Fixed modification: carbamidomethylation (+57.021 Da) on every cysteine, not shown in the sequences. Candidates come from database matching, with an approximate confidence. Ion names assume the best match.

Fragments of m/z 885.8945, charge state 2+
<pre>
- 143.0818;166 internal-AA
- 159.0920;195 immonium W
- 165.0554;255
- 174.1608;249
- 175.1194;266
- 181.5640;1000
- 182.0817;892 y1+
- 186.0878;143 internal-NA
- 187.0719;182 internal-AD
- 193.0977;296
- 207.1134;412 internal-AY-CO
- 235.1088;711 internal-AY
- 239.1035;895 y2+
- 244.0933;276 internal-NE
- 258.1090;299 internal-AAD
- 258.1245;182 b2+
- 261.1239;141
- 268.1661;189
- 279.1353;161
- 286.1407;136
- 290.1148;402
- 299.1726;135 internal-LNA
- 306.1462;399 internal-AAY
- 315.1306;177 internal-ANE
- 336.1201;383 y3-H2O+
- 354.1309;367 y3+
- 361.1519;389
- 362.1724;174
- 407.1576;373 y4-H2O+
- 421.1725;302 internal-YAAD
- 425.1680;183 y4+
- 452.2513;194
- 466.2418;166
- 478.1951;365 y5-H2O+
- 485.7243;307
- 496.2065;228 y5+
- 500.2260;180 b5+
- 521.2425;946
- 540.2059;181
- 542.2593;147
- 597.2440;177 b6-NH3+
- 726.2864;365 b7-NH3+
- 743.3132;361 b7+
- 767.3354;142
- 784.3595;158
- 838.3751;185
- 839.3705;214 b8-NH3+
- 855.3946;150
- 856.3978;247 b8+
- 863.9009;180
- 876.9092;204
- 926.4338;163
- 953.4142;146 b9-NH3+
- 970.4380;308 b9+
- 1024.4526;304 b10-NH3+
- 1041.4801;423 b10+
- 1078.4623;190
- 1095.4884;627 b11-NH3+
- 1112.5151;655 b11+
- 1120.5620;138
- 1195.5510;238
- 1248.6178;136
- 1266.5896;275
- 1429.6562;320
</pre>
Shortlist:
#1 WAGNANELNAAYAADGY (confident, 99%)
Chemical formula: C78H107N21O27 | Mass error: +5.6 ppm | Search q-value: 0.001 | Cleavage: one end was not made by the enzyme | Order not fixed by the main ion series: W1-A2, G3-A5, N6-E7

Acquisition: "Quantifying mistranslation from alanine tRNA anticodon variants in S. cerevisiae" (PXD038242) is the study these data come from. The sample comes from Saccharomyces cerevisiae. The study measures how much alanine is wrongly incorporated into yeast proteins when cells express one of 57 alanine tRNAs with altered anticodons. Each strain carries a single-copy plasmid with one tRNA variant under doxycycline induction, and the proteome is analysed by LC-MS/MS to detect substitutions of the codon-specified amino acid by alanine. Sample details: material: cells; medium: medium lacking leucine and uracil. Digestion: trypsin. Instrument = Orbitrap Eclipse; fragmentation = HCD.